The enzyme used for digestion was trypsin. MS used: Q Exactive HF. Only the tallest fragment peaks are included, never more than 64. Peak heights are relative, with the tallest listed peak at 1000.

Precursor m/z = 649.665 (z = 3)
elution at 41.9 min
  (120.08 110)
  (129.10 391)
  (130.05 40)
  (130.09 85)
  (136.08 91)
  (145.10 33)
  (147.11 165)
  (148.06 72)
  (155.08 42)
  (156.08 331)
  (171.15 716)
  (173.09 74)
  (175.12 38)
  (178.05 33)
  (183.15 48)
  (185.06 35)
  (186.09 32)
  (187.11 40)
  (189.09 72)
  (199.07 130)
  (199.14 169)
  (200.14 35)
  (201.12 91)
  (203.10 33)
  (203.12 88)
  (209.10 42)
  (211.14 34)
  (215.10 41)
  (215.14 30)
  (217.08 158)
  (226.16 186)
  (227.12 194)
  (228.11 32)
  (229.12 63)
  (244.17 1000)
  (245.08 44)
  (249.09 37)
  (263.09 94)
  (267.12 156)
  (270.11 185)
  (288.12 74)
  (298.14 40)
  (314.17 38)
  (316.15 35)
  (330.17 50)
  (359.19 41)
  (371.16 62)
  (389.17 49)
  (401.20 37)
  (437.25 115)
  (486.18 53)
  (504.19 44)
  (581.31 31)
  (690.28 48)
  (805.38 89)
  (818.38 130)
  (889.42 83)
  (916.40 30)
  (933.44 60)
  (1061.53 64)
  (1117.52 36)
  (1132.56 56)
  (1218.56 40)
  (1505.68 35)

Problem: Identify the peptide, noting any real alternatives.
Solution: VVDTATDLAKQGQNFDPK
Confidence: very high

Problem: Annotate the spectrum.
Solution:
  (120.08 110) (imm. F)
  (129.10 391) (y1-H2O)
  (130.05 40) (unknown)
  (130.09 85) (y1-NH3)
  (136.08 91) (unknown)
  (145.10 33) (unknown)
  (147.11 165) (y1)
  (148.06 72) (unknown)
  (155.08 42) (unknown)
  (156.08 331) (unknown)
  (171.15 716) (a2)
  (173.09 74) (unknown)
  (175.12 38) (unknown)
  (178.05 33) (unknown)
  (183.15 48) (unknown)
  (185.06 35) (unknown)
  (186.09 32) (unknown)
  (187.11 40) (unknown)
  (189.09 72) (unknown)
  (199.07 130) (unknown)
  (199.14 169) (b2)
  (200.14 35) (unknown)
  (201.12 91) (unknown)
  (203.10 33) (unknown)
  (203.12 88) (unknown)
  (209.10 42) (unknown)
  (211.14 34) (unknown)
  (215.10 41) (unknown)
  (215.14 30) (unknown)
  (217.08 158) (unknown)
  (226.16 186) (y2-H2O)
  (227.12 194) (unknown)
  (228.11 32) (unknown)
  (229.12 63) (unknown)
  (244.17 1000) (y2)
  (245.08 44) (unknown)
  (249.09 37) (unknown)
  (263.09 94) (unknown)
  (267.12 156) (unknown)
  (270.11 185) (internal DTA-H2O)
  (288.12 74) (internal DTA)
  (298.14 40) (internal VDT-H2O)
  (314.17 38) (b3)
  (316.15 35) (internal VDT)
  (330.17 50) (internal TDL)
  (359.19 41) (y3)
  (371.16 62) (unknown)
  (389.17 49) (internal DTAT)
  (401.20 37) (internal ATDL)
  (437.25 115) (unknown)
  (486.18 53) (unknown)
  (504.19 44) (unknown)
  (581.31 31) (unknown)
  (690.28 48) (unknown)
  (805.38 89) (y7)
  (818.38 130) (unknown)
  (889.42 83) (unknown)
  (916.40 30) (y8-NH3)
  (933.44 60) (y8)
  (1061.53 64) (y9)
  (1117.52 36) (unknown)
  (1132.56 56) (y10)
  (1218.56 40) (unknown)
  (1505.68 35) (unknown)

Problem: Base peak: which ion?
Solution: For m/z 244.17, the assignment is y2: the last 2 residues (PK), charge 1+.

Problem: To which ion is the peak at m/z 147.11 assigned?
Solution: m/z 147.11 corresponds to y1, i.e. the last residue (K), charge 1+.

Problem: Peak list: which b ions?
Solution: b2 and b3.